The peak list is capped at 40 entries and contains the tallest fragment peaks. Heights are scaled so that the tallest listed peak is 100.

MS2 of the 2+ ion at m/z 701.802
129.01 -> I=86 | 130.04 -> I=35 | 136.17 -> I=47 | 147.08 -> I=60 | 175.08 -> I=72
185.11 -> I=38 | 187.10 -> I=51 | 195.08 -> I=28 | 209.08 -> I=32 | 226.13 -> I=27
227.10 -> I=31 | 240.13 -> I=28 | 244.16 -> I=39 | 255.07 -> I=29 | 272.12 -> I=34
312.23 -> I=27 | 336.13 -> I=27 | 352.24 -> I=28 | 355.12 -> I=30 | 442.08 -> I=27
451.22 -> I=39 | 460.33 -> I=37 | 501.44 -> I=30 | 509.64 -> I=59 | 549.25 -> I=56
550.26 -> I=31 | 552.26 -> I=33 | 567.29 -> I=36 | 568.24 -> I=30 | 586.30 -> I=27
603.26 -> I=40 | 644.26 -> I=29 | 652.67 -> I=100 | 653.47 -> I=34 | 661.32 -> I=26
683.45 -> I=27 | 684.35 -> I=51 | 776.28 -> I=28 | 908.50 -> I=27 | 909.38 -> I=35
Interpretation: unassigned
Measured neutral mass: 1401.589 Da

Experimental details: In terms of species, the sample is from Mus musculus. The instrument used was Orbitrap Fusion Lumos. Fragments were measured at unit resolution, so match them within 0.5 m/z.